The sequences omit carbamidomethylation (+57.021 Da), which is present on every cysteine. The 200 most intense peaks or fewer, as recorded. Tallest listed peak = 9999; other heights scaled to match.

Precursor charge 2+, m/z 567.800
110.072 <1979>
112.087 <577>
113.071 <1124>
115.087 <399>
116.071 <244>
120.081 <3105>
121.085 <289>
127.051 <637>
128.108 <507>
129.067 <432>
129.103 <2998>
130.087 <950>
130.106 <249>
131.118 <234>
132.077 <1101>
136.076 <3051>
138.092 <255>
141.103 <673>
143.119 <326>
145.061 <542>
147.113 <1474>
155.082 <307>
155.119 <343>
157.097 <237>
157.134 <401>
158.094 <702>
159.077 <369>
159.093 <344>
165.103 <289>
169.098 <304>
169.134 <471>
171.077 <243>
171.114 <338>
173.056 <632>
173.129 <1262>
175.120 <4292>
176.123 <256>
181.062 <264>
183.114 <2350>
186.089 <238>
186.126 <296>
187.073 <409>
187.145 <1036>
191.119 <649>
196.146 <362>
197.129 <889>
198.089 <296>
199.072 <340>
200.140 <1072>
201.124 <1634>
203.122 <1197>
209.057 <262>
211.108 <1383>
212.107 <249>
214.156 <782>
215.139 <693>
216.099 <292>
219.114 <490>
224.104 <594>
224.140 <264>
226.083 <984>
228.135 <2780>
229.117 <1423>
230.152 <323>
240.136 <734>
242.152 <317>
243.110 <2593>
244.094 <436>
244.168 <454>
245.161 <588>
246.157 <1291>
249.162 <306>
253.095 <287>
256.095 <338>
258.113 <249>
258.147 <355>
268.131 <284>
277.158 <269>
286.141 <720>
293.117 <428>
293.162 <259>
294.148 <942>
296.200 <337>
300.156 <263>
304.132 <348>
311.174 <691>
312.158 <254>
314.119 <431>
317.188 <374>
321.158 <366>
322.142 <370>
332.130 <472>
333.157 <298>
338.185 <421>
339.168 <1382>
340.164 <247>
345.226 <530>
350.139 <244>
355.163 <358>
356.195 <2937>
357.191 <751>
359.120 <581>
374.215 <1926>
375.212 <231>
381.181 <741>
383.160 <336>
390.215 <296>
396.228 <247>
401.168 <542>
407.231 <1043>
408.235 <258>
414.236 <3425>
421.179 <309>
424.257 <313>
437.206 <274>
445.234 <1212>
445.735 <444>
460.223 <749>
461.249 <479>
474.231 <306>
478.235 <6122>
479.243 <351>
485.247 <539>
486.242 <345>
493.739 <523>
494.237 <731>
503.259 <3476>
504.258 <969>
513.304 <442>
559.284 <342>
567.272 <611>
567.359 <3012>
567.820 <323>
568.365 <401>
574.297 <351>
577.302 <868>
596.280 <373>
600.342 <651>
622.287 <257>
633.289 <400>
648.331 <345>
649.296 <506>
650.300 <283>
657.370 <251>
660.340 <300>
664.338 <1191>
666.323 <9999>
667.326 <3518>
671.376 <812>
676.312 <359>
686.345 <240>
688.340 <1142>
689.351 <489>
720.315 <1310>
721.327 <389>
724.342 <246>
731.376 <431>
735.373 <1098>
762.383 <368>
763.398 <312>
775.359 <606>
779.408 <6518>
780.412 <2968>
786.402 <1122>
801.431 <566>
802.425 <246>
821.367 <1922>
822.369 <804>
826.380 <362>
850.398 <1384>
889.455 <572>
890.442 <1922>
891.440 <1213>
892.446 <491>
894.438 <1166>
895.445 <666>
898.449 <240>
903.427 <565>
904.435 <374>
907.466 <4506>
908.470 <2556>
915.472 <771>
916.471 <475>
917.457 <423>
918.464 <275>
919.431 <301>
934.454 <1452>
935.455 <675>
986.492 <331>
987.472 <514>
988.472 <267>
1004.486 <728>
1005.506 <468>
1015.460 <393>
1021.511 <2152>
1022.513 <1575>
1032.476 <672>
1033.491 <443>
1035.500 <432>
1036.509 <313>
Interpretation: INQLYEQAR (prob. 0.99)
Calculated mass: 1133.5829 Da
Bonds covered: 8 of 8
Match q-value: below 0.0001
From protein: Fermitin family homolog 1 (FERMT1, Q9BQL6)
Residues: 289-297
Observed mass: 1133.585 Da
Order not fixed by the main ion series: none
Peaks accounted for: 112.09 R-NH3 immonium | 136.08 Y immonium | 158.09 y1-NH3 | 175.12 y1 | 176.12 y1 isotope | 200.14 a2 | 211.11 b2-NH3 | 214.16 internal-QL-CO | 228.14 b2 | 242.15 internal-QL | 243.11 internal-NQ | 246.16 y2 | 249.16 internal-LY-CO | 277.16 internal-LY | 293.12 internal-YE | 338.19 b3-H2O | 339.17 b3-NH3 | 356.20 b3 | 357.19 y3-NH3 | 374.22 y3 | 445.23 y7-H2O^2+ | 445.74 y7-H2O^2+ isotope | 485.25 y4-H2O | 503.26 y4 | 504.26 y4 isotope | 559.28 prec-NH3^2+ | 649.30 y5-NH3 | 650.30 y5-NH3 isotope | 666.32 y5 | 667.33 y5 isotope | 762.38 y6-NH3 | 779.41 y6 | 780.41 y6 isotope | 890.44 y7-NH3 | 891.44 y7-NH3 isotope | 892.45 y7-NH3 2nd isotope | 907.47 y7 | 908.47 y7 isotope | 1004.49 y8-NH3 | 1021.51 y8 | 1022.51 y8 isotope

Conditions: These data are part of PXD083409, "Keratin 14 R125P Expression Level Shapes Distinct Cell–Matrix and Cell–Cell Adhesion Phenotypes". The sample comes from Homo sapiens. Cells grown 72 h, crosslinked with DTBP, lysed in RIPA, cell bodies washed off, adhesion complexes scraped, acetone-precipitated, in-gel trypsin digested; nanoLC-MS/MS (UltiMate 3000, Q Exactive HF, 60 min gradient), Mascot/Scaffold spectral counting. Recorded for this sample: material: integrin adhesion complexes from keratinocytes; time: 72 h culture; extract: DTBP-crosslinked integrin adhesion complex isolation, in-gel trypsin digestion. Proteolysis: trypsin. Tandem mass spectra were obtained on Q Exactive HF.